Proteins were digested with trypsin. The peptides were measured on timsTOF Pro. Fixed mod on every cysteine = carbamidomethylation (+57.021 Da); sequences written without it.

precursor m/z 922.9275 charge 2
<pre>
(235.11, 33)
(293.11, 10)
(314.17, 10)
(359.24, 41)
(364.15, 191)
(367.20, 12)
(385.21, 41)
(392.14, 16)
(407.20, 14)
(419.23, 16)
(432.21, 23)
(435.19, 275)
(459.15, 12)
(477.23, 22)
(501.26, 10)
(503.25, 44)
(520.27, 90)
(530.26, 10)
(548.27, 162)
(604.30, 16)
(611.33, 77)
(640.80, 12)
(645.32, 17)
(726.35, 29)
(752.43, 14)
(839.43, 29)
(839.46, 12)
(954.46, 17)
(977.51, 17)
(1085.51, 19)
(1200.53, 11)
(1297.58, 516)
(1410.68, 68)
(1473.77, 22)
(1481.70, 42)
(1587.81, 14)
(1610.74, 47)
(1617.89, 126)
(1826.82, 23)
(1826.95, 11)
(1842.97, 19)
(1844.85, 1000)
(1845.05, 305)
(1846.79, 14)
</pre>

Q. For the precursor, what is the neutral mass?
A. 1843.840 Da = 2 × (m/z − 1.00728).

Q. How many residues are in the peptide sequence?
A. Peptide length = 16 residues.

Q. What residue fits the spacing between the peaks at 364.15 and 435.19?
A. The residue matching the gap of 71.04 is alanine (A), residue mass 71.04.

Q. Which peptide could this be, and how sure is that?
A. AYEALPDMDIDHDALR
Probability: 99%
Also possible: none close

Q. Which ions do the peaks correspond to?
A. 235.11 b2, 293.11 int. YE, 314.17 int. EAL, 359.24 y3, 364.15 b3, 435.19 b4, 459.15 int. PDMD, 477.23 int. YEAL, 520.27 a5, 530.26 b5-18, 548.27 b5, 611.33 y5, 645.32 b6, 726.35 y6, 839.43 y7, 954.46 y8, 1085.51 y9, 1200.53 y10, 1297.58 y11, 1410.68 y12, 1481.70 y13, 1610.74 y14, 1844.85 parent

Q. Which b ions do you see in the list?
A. b2, b3, b4, b5 and b6.